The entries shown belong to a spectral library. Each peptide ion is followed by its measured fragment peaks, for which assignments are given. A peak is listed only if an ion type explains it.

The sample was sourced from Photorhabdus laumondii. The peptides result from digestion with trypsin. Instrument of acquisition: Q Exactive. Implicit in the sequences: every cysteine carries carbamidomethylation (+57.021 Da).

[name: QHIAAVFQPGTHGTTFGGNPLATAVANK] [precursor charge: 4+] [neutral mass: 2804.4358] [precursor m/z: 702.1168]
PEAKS
x:211.144 ab:14 annotation:internal-PL
x:226.119 ab:11 annotation:internal-QP
x:242.150 ab:13 annotation:internal-AAV
x:244.129 ab:7 annotation:y2-NH3
x:248.114 ab:11 annotation:b2-H2O
x:249.098 ab:30 annotation:b2-NH3
x:261.156 ab:18 annotation:y2
x:266.125 ab:20 annotation:b2
x:276.134 ab:9 annotation:internal-FQ
x:282.181 ab:7 annotation:internal-PLA
x:332.193 ab:23 annotation:y3
x:343.198 ab:7 annotation:internal-ATAV
x:362.181 ab:13 annotation:b3-NH3
x:379.209 ab:22 annotation:b3
x:414.235 ab:5 annotation:y4-NH3
x:431.262 ab:17 annotation:y4
x:433.219 ab:17 annotation:b4-NH3
x:433.759 ab:6 annotation:y9-H2O 2+
x:442.764 ab:42 annotation:y9 2+
x:502.299 ab:18 annotation:y5
x:504.256 ab:23 annotation:b5-NH3
x:521.284 ab:12 annotation:b5
x:602.341 ab:6 annotation:b6-H2O
x:603.343 ab:54 annotation:y6
x:620.352 ab:32 annotation:b6
x:656.373 ab:7 annotation:y7-H2O
x:674.383 ab:100 annotation:y7
x:750.399 ab:6 annotation:b7-NH3
x:767.421 ab:14 annotation:b7
x:787.468 ab:26 annotation:y8
x:838.421 ab:5 annotation:b16-H2O 2+
x:877.467 ab:8 annotation:b8-H2O
x:878.456 ab:11 annotation:b8-NH3
x:884.521 ab:34 annotation:y9
x:895.942 ab:15 annotation:b18-NH3 2+
x:904.450 ab:17 annotation:b18 2+
x:947.476 ab:8 annotation:y20-NH3 2+
x:952.464 ab:26 annotation:b19-H2O 2+
x:952.961 ab:44 annotation:b19-NH3 2+
x:961.469 ab:34 annotation:b19 2+
Confidence: 99%